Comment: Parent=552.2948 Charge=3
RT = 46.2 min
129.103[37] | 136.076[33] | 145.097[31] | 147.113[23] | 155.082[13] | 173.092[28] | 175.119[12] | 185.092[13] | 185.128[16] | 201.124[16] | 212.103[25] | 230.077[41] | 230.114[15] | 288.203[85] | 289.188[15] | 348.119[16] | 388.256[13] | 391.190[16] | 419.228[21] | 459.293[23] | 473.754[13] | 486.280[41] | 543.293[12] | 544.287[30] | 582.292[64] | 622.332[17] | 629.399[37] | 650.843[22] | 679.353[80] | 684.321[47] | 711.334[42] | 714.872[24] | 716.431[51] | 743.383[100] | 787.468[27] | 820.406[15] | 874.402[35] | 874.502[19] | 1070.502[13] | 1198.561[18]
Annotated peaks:
m/z 147.113: y(1)
m/z 289.188: y(3)
m/z 145.097: y(3)++
m/z 388.256: y(4)
m/z 459.293: y(5)
m/z 629.399: y(7)
m/z 716.431: y(8)
m/z 787.468: y(9)
m/z 874.502: y(10)
m/z 486.280: y(11)++
m/z 650.843: y(14)++
m/z 684.321: b(6)
m/z 391.190: b(7)++
m/z 129.103: y(1)-H2O
m/z 201.124: y(2)-NH3
Suggested sequence: PKEEAEPSASGLAVAAK, 99%
Matched intensity: 35%
Bond coverage: 10 of 16
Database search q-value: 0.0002
Order taken from the database: P1-E3, E4-E6, G11-L12

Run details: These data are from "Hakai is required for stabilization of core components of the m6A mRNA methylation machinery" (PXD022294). The sample analysed here came from Drosophila melanogaster. The digesting enzyme was trypsin. Measured on Q Exactive Plus (HCD).